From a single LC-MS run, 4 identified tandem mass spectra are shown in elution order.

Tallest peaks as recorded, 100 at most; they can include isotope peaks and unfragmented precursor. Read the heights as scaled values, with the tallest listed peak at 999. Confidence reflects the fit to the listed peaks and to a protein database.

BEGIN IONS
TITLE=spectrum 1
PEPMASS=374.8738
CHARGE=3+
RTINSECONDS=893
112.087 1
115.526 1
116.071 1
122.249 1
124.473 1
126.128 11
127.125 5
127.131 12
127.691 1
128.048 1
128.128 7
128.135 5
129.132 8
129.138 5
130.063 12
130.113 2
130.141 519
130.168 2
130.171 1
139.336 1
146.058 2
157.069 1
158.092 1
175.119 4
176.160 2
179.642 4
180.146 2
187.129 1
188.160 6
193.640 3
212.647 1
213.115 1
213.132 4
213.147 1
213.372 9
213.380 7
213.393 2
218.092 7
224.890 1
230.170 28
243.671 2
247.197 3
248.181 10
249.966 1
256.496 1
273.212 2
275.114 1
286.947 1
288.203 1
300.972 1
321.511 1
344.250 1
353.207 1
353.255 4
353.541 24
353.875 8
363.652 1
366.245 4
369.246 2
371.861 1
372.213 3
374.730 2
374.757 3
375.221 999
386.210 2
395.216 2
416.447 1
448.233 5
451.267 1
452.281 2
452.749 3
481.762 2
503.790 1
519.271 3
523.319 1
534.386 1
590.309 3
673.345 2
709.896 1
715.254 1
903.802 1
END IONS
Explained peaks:
reporter ion 130.141
intact tag 230.170
parent-CH4SO^3+ 353.541
reporter ion 127.131
reporter ion 126.128
parent-CH4SO^3+ isotope 353.875
reporter ion 129.132
reporter ion 128.128
reporter ion 127.125
y3 448.233
reporter ion 129.138
reporter ion 128.135
y1 175.119
b1^2+ 193.640
y4 519.271
y5 590.309
y6-CH4SO 673.345
imm. R-NH3 112.087
y1-NH3 158.092
y2 288.203
Plausible peptides:
1. [TMT6plex]-RM[Oxidation]AAC[Carbamidomethyl]LR, probability 90%
Mass error: -0.4 ppm; Precursor neutral mass: 1121.600 Da

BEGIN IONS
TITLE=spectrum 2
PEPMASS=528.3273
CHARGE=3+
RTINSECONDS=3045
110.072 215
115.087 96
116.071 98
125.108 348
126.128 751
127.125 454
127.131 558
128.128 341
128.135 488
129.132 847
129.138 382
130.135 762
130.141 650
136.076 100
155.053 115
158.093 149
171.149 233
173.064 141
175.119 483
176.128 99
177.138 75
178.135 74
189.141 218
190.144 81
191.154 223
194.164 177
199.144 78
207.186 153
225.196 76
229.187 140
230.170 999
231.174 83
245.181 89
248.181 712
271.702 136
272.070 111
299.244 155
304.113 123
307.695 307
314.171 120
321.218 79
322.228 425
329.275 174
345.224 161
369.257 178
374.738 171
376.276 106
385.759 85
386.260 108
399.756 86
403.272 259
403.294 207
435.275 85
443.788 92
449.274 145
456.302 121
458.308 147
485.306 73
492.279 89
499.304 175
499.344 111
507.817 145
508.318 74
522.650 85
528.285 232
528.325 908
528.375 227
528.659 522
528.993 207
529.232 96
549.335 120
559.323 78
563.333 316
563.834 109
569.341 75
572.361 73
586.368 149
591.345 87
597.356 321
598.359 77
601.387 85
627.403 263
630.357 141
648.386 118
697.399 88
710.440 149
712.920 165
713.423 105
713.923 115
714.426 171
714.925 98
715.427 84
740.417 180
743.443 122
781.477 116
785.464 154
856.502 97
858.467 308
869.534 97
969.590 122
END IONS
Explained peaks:
intact tag 230.170
parent^3+ 528.325
reporter ion 129.132
reporter ion 130.135
reporter ion 126.128
reporter ion 130.141
reporter ion 127.131
parent^3+ isotope 528.659
reporter ion 128.135
y1 175.119
reporter ion 127.125
reporter ion 129.138
reporter ion 128.128
b3-NH3 597.356
b8^2+ 563.333
b3^2+ 307.695
parent^3+ 2nd isotope 528.993
b7^2+ 499.304
y6 714.426
y3 345.224
y7 785.464
y5 586.368
b4-NH3 710.440
y1-NH3 158.093
y4 458.308
y9 969.590
b10^2+ 648.386
b5-NH3 781.477
b8^2+ isotope 563.834
b6 869.534
y8 856.502
y6-NH3 697.399
b5^2+ 399.756
parent-NH3^3+ 522.650
b6^2+ 435.275
y6 isotope 715.427
intact tag isotope 231.174
b3-NH3 isotope 598.359
y5-NH3 569.341
Plausible peptides:
1. [TMT6plex]-IRDLAAQQLGLR, probability 99%
Mass error: +5.2 ppm; Precursor neutral mass: 1581.960 Da

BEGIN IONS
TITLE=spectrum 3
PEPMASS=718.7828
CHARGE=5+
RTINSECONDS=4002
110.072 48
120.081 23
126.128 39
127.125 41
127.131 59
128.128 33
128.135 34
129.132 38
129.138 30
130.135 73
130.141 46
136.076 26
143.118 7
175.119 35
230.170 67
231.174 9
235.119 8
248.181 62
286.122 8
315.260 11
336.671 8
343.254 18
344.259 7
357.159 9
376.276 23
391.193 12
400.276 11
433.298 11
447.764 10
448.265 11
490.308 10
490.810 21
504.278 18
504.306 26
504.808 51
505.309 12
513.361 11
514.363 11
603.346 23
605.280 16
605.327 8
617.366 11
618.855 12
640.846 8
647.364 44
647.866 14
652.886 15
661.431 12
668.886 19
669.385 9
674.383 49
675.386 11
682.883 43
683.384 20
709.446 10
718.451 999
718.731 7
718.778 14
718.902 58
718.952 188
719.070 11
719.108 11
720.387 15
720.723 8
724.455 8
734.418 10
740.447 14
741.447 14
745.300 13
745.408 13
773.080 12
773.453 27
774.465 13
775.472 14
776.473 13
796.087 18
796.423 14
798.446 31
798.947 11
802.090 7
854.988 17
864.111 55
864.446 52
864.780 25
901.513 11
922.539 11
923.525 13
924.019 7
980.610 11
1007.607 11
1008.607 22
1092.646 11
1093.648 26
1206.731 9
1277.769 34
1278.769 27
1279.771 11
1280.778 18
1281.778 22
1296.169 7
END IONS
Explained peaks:
reporter ion 130.135
intact tag 230.170
reporter ion 127.131
b19^3+ 864.111
b19^3+ isotope 864.446
y6 674.383
imm. H 110.072
reporter ion 130.141
reporter ion 127.125
reporter ion 126.128
reporter ion 129.132
y1 175.119
reporter ion 128.135
reporter ion 128.128
b9^2+ 798.446
reporter ion 129.138
y7 773.453
imm. Y 136.076
b19^3+ 2nd isotope 864.780
imm. F 120.081
y5 603.346
y4 504.278
b10^2+ 854.988
b7^2+ 652.886
b14^3+ 720.387
b11^2+ 923.525
b16^3+ 773.080
y3 391.193
b6^2+ 617.366
b9^2+ isotope 798.947
y6 isotope 675.386
y8 901.513
b8^2+ 734.418
intact tag isotope 231.174
b14^3+ isotope 720.723
b17^3+ 802.090
b11^2+ isotope 924.019
Plausible peptides:
1. [TMT6plex]-K[TMT6plex]QEIFEAYQIHPTDTGSADVQVAVLSER, probability 99%
Mass error: -1.5 ppm; Precursor neutral mass: 3588.878 Da

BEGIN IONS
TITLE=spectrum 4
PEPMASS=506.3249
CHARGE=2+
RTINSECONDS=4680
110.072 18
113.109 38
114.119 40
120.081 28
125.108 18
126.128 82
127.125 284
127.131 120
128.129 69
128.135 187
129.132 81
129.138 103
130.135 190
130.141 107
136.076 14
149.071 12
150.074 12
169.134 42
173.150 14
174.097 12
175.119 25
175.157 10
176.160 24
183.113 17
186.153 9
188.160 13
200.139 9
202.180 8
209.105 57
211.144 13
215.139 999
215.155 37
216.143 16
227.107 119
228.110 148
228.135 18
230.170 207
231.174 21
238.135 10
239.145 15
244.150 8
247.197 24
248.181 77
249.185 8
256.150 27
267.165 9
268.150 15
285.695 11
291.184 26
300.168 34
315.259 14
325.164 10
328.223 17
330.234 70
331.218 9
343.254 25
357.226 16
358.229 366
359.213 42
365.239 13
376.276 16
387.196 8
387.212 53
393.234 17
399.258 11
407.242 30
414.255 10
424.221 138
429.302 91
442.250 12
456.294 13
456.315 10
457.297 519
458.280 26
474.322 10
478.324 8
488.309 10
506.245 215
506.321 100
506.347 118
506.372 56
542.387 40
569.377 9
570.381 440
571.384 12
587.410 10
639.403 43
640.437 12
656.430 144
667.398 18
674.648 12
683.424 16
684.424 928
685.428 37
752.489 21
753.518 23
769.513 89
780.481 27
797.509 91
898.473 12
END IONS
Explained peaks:
y2 215.139
b4 684.424
b2 457.297
b3 570.381
b1 358.229
reporter ion 127.125
intact tag 230.170
reporter ion 130.135
reporter ion 128.135
a4 656.430
reporter ion 127.131
reporter ion 130.141
reporter ion 129.138
parent^2+ 506.321
a2 429.302
b5 797.509
a5 769.513
reporter ion 126.128
reporter ion 129.132
a1 330.234
reporter ion 128.129
a3 542.387
b4 isotope 685.428
b5-NH3 780.481
intact tag isotope 231.174
LN internal 228.135
b4-NH3 667.398
y3 328.223
y2 isotope 216.143
LP internal 211.144
b3 isotope 571.384
LN-CO internal 200.139
Plausible peptides:
1. [TMT6plex]-QVLNLPV, probability 90%
Mass error: +2.5 ppm; Precursor neutral mass: 1010.635 Da

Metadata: Species of origin: Synechococcus elongatus PCC 7942 = FACHB-805. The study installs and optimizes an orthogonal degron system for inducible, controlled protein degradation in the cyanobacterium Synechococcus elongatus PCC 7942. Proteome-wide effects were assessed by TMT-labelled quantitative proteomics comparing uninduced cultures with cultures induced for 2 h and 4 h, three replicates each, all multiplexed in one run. Sample conditions: strain: PCC 7942; method: TMT labelling, nanoLC-MS/MS Q Exactive HF-X, HCD DDA; mixed conditions: uninduced, 2 h induced, 4 h induced degron system (3 replicates each). The proteins underwent trypsin digestion.